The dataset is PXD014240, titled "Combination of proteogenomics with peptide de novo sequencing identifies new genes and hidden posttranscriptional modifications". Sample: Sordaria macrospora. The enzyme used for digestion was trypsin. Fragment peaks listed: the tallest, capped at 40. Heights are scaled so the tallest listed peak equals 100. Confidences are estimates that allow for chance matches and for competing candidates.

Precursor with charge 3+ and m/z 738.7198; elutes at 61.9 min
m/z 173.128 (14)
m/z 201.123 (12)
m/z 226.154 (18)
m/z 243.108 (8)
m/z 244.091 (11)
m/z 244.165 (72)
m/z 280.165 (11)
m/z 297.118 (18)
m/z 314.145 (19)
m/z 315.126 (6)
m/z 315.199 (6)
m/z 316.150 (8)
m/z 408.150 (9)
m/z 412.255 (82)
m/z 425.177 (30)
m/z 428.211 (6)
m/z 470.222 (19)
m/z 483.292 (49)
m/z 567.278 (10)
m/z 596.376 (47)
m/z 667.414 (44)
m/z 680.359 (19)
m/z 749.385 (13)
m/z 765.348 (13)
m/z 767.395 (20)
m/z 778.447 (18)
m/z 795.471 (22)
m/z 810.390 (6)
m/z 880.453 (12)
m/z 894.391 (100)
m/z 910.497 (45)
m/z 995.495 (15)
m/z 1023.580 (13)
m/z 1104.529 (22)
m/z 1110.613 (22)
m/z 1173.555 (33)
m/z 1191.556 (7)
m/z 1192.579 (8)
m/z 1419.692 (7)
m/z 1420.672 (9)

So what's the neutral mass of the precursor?
2213.138 Da; that is (m/z − 1.00728) times 3.

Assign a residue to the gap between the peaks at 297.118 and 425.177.
Here the gap is 128.059, a match for glutamine (Q) with its residue mass of 128.059.

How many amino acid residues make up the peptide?
It has 21 residues.

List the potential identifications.
(pyro)-QANQPKDEPLSLDQALAPAPK, probability 0.99

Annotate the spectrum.
173.128: internal LS-CO
201.123: internal LS
226.154: y2-H2O
243.108: internal NQ
244.091: internal DQ
244.165: y2
297.118: b3
314.145: internal ANQ
315.199: y3
316.150: internal SLD
408.150: b4-NH3
412.255: y4
425.177: b4
428.211: internal LDQA
470.222: internal PKDE
483.292: y5
567.278: internal PKDEP
596.376: y6
667.414: y7
680.359: internal PKDEPL
765.348: b7
778.447: y8-NH3
795.471: y8
894.391: b8
910.497: y9
1023.580: y10
1104.529: b10
1110.613: y11
1173.555: b11-H2O
1191.556: b11

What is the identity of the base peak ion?
You are looking at b8 at m/z 894.391, which corresponds to the first 8 residues (QANQPKDE), charge 1+.

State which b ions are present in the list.
b3, b4, b7, b8, b10 and b11.

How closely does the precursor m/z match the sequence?
Computed m/z 738.7182, giving +2.1 ppm error.